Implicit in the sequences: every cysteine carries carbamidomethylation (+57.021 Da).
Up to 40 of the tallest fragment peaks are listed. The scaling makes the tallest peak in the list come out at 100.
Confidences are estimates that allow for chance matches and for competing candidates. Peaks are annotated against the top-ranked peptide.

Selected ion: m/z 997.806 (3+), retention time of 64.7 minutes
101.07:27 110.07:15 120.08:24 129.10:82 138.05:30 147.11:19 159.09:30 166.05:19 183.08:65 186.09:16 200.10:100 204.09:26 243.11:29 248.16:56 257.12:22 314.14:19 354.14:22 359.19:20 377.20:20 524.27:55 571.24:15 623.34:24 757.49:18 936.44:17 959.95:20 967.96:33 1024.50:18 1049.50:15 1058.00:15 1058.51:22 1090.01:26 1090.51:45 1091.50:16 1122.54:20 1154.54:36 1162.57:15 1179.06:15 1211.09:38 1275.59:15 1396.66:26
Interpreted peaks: y1+ +K at 147.11, y2+ +T at 248.16, y3+ +E at 377.20, y4+ +F at 524.27, y5+ +V at 623.34, y17++ at 967.96, y18++ +I at 1024.50, y19++ +M at 1090.01, y20++ +E at 1154.54, y21++ +L at 1211.09, y22++ +E at 1275.59, y25++ +GGQ at 1396.66, b2+ +AQ at 200.10, b3+ +G at 257.12, b4+ +G at 314.14, b6+ +QE at 571.24, y1-H2O+ at 129.10, y3-H2O+ at 359.19, b2-NH3+ at 183.08, int QG at 186.09, int QGG at 243.11, immonium Q at 101.07, immonium F at 120.08, y19++ iso1 at 1090.51
Candidate: AQGGQELEMISGTMTSEKTEM(ox)IVFETK
Match confidence: 50%
Lower-ranked matches: AQGGQELEMISGTM(ox)TSEKTEMIVFETK 45%
Localization is not certain.
Organism: Homo sapiens; Precursor neutral mass: 2990.396 Da

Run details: Material from Homo sapiens was analysed. The sample: material: ejaculated spermatozoa. The proteins were cleaved with trypsin. Ions fragmented via HCD.